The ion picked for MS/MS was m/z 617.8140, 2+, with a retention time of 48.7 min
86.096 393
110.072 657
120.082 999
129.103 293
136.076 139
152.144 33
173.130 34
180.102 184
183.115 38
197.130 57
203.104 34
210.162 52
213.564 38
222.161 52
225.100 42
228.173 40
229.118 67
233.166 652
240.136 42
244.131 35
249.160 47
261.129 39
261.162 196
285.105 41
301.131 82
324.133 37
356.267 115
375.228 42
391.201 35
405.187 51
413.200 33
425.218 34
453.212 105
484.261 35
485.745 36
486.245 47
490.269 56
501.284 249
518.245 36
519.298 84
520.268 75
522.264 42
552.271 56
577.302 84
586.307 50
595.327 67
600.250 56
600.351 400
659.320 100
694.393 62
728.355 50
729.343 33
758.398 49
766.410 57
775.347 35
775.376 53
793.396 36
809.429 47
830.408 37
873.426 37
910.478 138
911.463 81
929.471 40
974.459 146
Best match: FLTDVHM[+15.9949]KEV 99%
Modified residues: oxidation on M7
Calculated monoisotopic mass: 1233.6064 Da
Error: +5.7 ppm
Backbone bonds with an ion: 6 of 9
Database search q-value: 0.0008
Protein match: Asparagine synthetase domain-containing protein 1 (ASNSD1, Q9NWL6)
Protein positions: 273-282
Protein's organism: Homo sapiens
Neutral mass: 1233.613 Da
Order not fixed by the main ion series: F1-L2, K8-V10
Assigned peaks: 86.10 is imm L/I | 110.07 is imm H | 120.08 is imm F | 229.12 is y2-H2O | 233.17 is a2 | 261.16 is b2 | 285.11 is internal HM[+15.9949] | 375.23 is y3 | 405.19 is internal M[+15.9949]KE | 413.20 is internal HM[+15.9949]K | 453.21 is internal TDVH | 485.75 is b8-H2O^2+ | 486.25 is b8-NH3^2+ | 522.26 is y4 | 595.33 is y5-CH4SO | 659.32 is y5 | 694.39 is y6-CH4SO | 758.40 is y6 | 873.43 is y7 | 974.46 is y8

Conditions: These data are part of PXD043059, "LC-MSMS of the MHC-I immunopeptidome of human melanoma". Organism(s): Homo sapiens. Sample details: extract: MHC class I immunoprecipitated peptides. Data were acquired on peptides that had not been treated with a protease. The spectra were recorded on orbitrap.